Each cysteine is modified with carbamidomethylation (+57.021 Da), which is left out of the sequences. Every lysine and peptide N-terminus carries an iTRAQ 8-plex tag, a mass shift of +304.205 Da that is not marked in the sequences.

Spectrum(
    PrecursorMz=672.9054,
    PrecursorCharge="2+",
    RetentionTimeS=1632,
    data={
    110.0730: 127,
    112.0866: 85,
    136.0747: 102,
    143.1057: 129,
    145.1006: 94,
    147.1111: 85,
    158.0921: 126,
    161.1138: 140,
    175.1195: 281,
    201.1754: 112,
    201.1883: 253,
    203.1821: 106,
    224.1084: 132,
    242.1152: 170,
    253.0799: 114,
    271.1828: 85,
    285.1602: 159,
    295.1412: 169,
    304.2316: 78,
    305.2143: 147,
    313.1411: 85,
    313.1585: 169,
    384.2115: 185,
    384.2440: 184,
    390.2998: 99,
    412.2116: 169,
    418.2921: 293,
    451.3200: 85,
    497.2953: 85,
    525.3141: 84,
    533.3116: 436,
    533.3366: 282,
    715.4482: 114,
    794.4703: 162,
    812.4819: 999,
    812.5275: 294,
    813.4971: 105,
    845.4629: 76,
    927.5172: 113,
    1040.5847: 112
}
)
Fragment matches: 112.0866 = imm(R-NH3), 158.0921 = y1-NH3, 175.1195 = y1, 390.2998 = a1, 418.2921 = b1, 715.4482 = y7, 845.4629 = b6, 927.5172 = y9
Interpretation: LDPGSAVLLR (prob. 90%)
Molecular formula: C53[13C]7H105N16[15N]O17
Calculated monoisotopic mass: 1343.8080 Da
Bonds covered: 4 of 9
From protein: Regulating synaptic membrane exocytosis protein 1 (Rims1, Q9JIR4)
Residues: 490-499
Residues whose order the peaks leave open: D2-P3, G4-A6, V7-L9

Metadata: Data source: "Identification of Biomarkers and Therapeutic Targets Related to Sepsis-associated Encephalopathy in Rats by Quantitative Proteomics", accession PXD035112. The analysed material came from Rattus norvegicus. Sample conditions: strain: Sprague-Dawley; material: whole brain tissue; time: 24 h after surgery; mixed groups: cecal ligation and puncture sepsis and sham surgery. Digestion: trypsin. Measurements were performed with TripleTOF 5600 as the instrument.